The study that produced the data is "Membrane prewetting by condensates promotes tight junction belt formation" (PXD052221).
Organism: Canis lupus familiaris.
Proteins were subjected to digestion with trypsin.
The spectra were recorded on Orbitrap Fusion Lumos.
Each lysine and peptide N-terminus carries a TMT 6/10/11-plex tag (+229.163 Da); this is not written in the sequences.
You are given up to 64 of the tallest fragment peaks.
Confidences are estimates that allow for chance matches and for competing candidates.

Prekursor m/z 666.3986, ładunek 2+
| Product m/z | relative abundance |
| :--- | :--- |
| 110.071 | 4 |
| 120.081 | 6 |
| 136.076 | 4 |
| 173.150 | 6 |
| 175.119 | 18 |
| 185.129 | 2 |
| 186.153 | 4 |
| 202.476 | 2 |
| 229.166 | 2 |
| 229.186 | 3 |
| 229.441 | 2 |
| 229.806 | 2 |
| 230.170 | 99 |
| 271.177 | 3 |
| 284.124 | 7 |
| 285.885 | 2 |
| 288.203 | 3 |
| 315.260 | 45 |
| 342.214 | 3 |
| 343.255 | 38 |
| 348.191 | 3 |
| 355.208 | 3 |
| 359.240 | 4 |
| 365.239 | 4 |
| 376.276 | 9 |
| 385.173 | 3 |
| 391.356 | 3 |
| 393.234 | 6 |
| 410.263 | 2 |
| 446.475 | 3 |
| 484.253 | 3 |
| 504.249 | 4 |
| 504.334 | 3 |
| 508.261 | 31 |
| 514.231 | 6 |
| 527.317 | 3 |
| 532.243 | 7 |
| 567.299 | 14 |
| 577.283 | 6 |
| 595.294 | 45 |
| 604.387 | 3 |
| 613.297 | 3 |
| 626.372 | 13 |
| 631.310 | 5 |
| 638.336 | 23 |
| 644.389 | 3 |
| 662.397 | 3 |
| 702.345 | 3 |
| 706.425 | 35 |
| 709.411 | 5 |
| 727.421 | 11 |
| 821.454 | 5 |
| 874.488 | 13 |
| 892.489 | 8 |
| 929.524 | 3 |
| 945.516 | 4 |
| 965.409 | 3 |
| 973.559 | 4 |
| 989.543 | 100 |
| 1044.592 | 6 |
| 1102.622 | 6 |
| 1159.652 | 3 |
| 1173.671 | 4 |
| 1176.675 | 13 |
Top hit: IPADTFVALR (near certain)
Mods: only the fixed ones
Elemental formula: C59[13C]4H103N14[15N]O16
Monoisotopic mass: 1330.7812 Da
Precursor error: +1.1 ppm
Explained intensity: 64%
Cleavages seen: 9 of 9
Protein match: Ras GTPase-activating-like protein IQGAP1 (IQGAP1, A0A8C0RAA7)
Assigned peaks: 175.119 is y1 | 288.203 is y2 | 359.240 is y3 | 706.425 is y6 | 821.454 is y7 | 892.489 is y8 | 989.543 is y9 | 343.255 is b1 | 626.372 is b4 | 727.421 is b5 | 874.488 is b6 | 973.559 is b7 | 1044.592 is b8 | 271.177 is y2-NH3 | 342.214 is y3-NH3 | 709.411 is b5-H2O | 315.260 is a1 | 185.129 is int AL | 284.124 is int PAD | 348.191 is int TFV | 385.173 is int PADT | 532.243 is int PADTF | 631.310 is int PADTFV | 120.081 is imm(F) | 230.170 is intact tag